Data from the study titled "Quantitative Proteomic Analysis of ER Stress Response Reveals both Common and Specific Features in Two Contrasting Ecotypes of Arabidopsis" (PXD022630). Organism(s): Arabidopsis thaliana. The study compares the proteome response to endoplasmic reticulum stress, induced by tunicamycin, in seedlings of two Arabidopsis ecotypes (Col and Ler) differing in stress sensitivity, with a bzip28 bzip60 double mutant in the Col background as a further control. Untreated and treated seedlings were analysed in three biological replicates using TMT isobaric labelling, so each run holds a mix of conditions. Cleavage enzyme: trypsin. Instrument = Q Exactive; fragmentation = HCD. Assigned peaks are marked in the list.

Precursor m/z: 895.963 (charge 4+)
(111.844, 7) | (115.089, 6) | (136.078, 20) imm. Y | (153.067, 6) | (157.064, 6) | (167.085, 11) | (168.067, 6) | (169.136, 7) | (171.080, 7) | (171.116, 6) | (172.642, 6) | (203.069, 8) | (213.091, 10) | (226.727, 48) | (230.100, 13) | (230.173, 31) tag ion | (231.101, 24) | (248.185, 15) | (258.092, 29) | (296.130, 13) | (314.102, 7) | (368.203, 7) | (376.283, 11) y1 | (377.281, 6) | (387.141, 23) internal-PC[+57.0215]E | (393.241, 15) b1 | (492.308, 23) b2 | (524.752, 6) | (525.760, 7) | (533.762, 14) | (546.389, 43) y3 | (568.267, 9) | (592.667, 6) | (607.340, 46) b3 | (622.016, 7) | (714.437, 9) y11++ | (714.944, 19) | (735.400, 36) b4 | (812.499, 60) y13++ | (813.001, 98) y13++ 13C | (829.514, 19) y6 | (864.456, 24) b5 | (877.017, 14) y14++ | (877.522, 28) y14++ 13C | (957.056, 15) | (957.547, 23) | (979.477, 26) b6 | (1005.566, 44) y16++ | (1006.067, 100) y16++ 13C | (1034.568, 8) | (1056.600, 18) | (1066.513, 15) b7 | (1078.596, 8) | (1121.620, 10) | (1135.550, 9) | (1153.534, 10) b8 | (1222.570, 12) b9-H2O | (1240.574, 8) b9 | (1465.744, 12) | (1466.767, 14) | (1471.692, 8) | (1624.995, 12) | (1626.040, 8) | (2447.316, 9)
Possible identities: {"[+229.1629]-YVDQEDSSSTETPC[+57.0215]EPVTEIVRPADGLK[+229.1629]": "very high, 99%"}
PTMs: a TMT 6/10/11-plex tag on the N-terminus, carbamidomethylation on C14 and a TMT 6/10/11-plex tag on K28; Intensity explained: 60%; Bonds covered: 16 of 27; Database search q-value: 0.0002; Residues the ladder does not order: T10-T12, P13-C14, P16-V17, T18-R22, P23-D25, G26-L27